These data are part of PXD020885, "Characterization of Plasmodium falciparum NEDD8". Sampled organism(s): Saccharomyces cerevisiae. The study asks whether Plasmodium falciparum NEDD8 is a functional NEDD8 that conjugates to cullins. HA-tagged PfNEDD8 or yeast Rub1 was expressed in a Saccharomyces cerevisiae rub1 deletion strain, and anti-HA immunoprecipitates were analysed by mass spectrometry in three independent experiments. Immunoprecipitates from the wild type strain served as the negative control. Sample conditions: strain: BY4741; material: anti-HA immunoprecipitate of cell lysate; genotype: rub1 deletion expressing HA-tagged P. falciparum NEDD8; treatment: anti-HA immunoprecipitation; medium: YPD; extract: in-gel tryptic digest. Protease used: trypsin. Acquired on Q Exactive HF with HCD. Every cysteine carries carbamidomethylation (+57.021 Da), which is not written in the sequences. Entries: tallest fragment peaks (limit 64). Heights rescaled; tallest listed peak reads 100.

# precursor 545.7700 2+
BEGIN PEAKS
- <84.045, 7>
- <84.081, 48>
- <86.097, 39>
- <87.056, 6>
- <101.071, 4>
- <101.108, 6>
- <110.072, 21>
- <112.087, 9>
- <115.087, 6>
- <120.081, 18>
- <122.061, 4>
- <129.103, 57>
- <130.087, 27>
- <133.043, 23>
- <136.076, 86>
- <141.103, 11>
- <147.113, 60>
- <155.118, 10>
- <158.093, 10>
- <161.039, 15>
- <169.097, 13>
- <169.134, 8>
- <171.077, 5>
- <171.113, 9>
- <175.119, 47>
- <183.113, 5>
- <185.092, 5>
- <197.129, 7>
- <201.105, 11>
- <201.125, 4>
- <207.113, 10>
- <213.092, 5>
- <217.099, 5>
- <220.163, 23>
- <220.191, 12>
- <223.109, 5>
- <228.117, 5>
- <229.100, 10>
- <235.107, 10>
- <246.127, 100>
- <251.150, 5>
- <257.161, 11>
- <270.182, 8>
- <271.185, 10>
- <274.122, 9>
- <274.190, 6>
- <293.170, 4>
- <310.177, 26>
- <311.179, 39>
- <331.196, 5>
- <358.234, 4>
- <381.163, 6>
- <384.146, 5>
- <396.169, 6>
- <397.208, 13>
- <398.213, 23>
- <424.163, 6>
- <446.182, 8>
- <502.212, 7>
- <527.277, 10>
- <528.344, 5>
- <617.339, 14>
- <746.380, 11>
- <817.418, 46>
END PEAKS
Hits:
1. CIAENTQVR	0.99
Modified residues: only the fixed ones; Formula: C43H75N15O16S; Calculated monoisotopic mass: 1089.5237 Da; Mass error: +1.6 ppm; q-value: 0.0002; Protein's organism: Saccharomyces cerevisiae; Neutral mass: 1089.525 Da; Residues whose order the peaks leave open: C1-I2, N5-Q7
Matched peaks:
mz,ion
175.12,y1
274.19,y2
617.34,y5
746.38,y6
817.42,y7
274.12,b2
158.09,y1-NH3
257.16,y2-NH3
133.04,a1
246.13,a2
84.05,immonium E-H2O
86.10,immonium L/I
87.06,immonium N
101.07,immonium Q
112.09,immonium R-NH3